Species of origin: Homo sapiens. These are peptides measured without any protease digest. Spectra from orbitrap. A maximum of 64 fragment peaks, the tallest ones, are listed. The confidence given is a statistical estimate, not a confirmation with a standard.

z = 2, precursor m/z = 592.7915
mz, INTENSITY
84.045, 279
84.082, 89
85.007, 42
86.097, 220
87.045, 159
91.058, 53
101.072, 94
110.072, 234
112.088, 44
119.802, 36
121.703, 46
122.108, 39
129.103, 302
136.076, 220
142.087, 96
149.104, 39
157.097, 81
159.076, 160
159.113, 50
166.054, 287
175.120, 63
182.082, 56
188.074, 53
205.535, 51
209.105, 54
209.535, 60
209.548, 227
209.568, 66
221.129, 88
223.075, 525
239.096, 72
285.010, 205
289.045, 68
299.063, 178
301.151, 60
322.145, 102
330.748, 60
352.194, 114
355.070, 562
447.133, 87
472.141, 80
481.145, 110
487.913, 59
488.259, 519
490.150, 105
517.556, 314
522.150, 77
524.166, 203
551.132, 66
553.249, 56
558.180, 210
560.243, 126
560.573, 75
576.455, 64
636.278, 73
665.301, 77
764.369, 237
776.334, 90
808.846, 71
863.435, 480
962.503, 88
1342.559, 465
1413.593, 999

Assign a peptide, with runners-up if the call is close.
* VGGHEGAGVVVGM[Oxidation]	very strong

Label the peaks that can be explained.
166.054: y1, 223.075: y2, 322.145: y3, 157.097: b2, 665.301: b8, 764.369: b9, 863.435: b10, 962.503: b11, 159.076: y2-64, 129.103: a2, 84.045: immonium E-18, 110.072: immonium H

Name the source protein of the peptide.
Alcohol dehydrogenase 1 (ADH1, P00330, Saccharomyces cerevisiae), residues 64 to 76.

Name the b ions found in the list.
b2, b8, b9, b10 and b11.